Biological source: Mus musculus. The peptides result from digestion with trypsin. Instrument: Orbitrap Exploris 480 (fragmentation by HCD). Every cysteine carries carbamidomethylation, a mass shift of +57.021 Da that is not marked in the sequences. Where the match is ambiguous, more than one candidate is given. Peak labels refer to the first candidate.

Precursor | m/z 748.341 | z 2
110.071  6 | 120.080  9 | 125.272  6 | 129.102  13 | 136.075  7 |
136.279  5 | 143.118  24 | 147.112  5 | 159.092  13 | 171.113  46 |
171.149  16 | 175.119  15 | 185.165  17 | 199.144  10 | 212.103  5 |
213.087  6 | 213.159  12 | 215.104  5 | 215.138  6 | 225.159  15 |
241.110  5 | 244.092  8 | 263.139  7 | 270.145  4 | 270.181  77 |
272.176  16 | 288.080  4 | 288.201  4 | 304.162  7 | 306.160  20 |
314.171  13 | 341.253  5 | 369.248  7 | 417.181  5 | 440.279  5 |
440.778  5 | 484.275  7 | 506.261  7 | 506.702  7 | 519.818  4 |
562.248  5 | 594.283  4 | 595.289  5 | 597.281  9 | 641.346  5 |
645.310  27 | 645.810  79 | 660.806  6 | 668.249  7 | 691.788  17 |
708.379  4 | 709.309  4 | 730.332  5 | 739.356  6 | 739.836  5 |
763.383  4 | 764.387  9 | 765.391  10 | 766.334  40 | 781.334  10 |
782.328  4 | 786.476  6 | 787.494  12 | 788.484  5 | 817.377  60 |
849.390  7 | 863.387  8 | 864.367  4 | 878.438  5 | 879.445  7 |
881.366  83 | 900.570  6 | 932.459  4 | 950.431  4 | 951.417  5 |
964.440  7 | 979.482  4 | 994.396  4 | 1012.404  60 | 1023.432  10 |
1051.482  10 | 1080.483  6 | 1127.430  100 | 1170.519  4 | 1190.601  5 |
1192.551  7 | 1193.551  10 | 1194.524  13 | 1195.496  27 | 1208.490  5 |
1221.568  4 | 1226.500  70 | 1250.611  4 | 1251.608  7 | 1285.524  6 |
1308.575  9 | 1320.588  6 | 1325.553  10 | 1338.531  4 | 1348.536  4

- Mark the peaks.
  120.080 = imm. F, 143.118 = a2, 171.113 = b2, 171.149 = internal-VV-CO, 175.119 = y1, 185.165 = internal-LV-CO, 199.144 = internal-VV, 213.159 = internal-LV, 215.104 = internal-VD, 270.181 = b3, 304.162 = y2, 314.171 = internal-VVD, 341.253 = a4, 369.248 = b4, 484.275 = b5, 506.702 = y8++, 562.248 = y4, 709.309 = y5, 739.836 = prec-NH3++, 766.334 = y6, 881.366 = y7, 994.396 = y8-H2O, 1012.404 = y8, 1127.430 = y9, 1208.490 = y10-H2O, 1226.500 = y10, 1325.553 = y11

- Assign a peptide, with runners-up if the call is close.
  GLVVDMN(+0.98)GFEEER (99%)

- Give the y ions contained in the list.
  y1, y2, y4, y5, y6, y7, y8, y9, y10 and y11.

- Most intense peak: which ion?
  It is y9 at m/z 1127.430: the last 9 residues (DMNGFEEER), charge 1+.